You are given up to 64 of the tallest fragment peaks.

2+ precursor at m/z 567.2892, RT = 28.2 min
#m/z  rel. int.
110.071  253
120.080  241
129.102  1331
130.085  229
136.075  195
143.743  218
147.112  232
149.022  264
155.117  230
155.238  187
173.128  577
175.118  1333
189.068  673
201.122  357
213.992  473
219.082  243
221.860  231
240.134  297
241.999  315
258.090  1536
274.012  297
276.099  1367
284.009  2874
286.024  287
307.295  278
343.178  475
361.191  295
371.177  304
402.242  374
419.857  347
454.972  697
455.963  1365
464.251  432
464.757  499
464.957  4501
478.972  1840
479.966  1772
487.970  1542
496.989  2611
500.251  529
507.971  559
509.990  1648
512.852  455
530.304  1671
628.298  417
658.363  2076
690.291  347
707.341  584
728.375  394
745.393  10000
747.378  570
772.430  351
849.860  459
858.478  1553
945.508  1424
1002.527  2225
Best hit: MGSISQQNIR
Est. probability: 0.99
Mods: none
Formula: C45H80N16O16S
Monoisotopic mass: 1132.5659 Da
Explained intensity: 47%
Species: Homo sapiens
Measured neutral mass: 1132.564 Da
Order taken from the database: N8-I9
Peak labels: 173.128 internal SI-CO, 175.118 y1+, 189.068 b2+, 201.122 internal SI, 258.090 b3-H2O+, 276.099 b3+, 371.177 b4-H2O+, 402.242 y3+, 464.251 y8-H2O++, 464.757 y8-H2O++ M+1, 530.304 y4+, 658.363 y5+, 728.375 y6-NH3+, 745.393 y6+, 858.478 y7+, 945.508 y8+, 1002.527 y9+

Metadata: The origin of the sample is Homo sapiens. The fragments were produced by HCD.